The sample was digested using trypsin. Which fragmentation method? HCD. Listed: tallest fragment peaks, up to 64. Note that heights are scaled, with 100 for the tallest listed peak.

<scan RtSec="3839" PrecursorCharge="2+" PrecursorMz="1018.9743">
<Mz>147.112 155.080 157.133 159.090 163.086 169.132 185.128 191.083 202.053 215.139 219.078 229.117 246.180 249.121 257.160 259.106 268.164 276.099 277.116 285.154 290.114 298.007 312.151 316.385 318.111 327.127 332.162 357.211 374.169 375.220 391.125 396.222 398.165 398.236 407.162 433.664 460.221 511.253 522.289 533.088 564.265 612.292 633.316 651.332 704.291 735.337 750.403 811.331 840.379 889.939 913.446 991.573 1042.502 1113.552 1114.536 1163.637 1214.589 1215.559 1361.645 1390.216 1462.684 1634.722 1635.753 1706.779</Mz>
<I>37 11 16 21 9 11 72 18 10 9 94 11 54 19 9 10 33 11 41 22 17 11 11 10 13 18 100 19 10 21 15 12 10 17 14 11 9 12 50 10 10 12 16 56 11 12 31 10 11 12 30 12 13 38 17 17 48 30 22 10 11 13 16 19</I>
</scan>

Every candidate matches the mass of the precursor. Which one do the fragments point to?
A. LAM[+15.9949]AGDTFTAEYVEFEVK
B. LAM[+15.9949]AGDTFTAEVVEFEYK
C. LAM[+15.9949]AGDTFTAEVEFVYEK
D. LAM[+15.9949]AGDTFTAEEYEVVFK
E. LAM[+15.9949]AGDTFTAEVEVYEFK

Selected: A, LAM[+15.9949]AGDTFTAEYVEFEVK. A count of matched b and y ions gives 12 for A, 9 for B, 9 for C, 9 for D and 9 for E.

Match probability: 0.99
Annotation:
147.112 → y1
246.180 → y2
375.220 → y3
522.289 → y4
651.332 → y5
750.403 → y6
1042.502 → y8
1214.589 → y10
1361.645 → y11
185.128 → b2
332.162 → b3
460.221 → b5
357.211 → y3-H2O
633.316 → y5-H2O
268.164 → b3-CH4SO
396.222 → b5-CH4SO
511.253 → b6-CH4SO
612.292 → b7-CH4SO
157.133 → a2
191.083 → internal AM[+15.9949]-CO
219.078 → internal AM[+15.9949]
229.117 → internal VE
249.121 → internal TF
259.106 → internal EF-H2O
276.099 → internal M[+15.9949]AG
277.116 → internal EF
290.114 → internal AM[+15.9949]A
391.125 → internal M[+15.9949]AGD